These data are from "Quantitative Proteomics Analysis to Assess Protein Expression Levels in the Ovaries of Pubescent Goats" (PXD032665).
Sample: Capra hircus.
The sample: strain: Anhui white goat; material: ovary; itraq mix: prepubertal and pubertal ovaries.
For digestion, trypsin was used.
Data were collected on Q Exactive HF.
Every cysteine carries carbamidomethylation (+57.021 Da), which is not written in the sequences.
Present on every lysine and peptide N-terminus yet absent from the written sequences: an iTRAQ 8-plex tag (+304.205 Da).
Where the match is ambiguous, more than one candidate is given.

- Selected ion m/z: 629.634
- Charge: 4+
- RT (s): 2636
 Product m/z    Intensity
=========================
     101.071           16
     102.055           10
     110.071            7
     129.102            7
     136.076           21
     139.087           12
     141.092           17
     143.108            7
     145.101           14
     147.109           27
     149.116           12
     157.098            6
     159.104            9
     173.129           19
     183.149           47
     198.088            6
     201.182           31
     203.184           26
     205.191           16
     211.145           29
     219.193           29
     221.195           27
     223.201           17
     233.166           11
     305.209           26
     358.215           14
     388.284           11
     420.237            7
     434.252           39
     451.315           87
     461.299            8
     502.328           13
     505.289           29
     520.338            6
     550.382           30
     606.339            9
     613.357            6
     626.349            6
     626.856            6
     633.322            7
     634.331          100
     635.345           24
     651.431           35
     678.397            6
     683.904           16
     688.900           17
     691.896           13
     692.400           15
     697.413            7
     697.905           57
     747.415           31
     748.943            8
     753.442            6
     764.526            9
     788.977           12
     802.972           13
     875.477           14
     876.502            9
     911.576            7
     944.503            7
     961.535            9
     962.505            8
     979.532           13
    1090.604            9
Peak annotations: y1+ +K at 451.315 | y2+ +V at 550.382 | y3+ +T at 651.431 | y5+ +FI at 911.576 | b1+ +E at 434.252 | b2+ +A at 505.289 | b3+ +E at 634.331 | b4+ +I at 747.415 | b5+ +Q at 875.477 | b6+ +S at 962.505 | b7++ +K at 697.905 | b9++ +PI at 802.972 | b10++ +F at 876.502 | b6-H2O+ at 944.503 | b7-H2O++ at 688.900 | a3+ at 606.339 | internal PI-CO at 183.149 | internal PI at 211.145 | internal SK-H2O at 502.328 | internal SK at 520.338 | immonium Q at 101.071 | immonium E at 102.055 | intact tag at 305.209
Peptide candidates:
1. EAEIQSKPIFITVK	99%
Modified residues: only the fixed ones
Formula: C95[13C]21H195N26[15N]3O31
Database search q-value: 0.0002
Precursor neutral mass: 2514.507 Da
Residues the ladder does not order: P8-I9